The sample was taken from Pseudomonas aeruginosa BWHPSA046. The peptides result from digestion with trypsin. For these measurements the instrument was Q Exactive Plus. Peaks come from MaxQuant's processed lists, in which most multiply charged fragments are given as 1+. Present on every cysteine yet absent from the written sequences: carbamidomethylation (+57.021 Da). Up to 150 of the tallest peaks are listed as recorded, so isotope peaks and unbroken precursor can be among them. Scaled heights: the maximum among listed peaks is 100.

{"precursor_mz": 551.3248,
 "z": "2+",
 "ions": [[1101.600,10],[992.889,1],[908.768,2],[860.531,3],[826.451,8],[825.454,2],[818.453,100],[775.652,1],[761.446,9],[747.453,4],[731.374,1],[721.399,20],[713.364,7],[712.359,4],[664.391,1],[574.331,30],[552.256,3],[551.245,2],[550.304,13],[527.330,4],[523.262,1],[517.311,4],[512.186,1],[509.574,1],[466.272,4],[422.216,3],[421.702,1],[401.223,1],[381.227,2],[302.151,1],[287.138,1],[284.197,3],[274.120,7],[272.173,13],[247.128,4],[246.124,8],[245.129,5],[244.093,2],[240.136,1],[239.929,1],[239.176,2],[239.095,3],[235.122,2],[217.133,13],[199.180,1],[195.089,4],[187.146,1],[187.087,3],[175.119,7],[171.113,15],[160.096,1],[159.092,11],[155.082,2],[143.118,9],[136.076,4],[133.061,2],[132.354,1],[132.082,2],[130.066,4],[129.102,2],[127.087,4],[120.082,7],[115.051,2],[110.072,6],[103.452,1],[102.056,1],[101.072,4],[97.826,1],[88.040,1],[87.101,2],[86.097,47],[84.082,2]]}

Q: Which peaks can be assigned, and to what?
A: 175.119 y1 +R, 517.311 y5, 574.331 y6 +G, 721.399 y7 +F, 818.453 y8 +P, 466.272 y9++ +L, 171.113 b2 +GI, 284.197 b3 +L, 143.118 a2, 115.051 internal GG, 217.133 internal PF-CO, 245.129 internal PF, 287.138 internal GGAT, 302.151 internal PFG, 86.097 imm L/I, 120.082 imm F, 87.101 imm L/I iso1

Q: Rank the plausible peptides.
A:
1) GILPFGGATLR (prob. 0.99)

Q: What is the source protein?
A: Enoyl-CoA hydratase EchA19 (ALP65_00439, A0A3M5EE17), residues 162 to 172 (shared; other genes: 6).

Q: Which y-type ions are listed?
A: y1, y5, y6, y7, y8 and y9.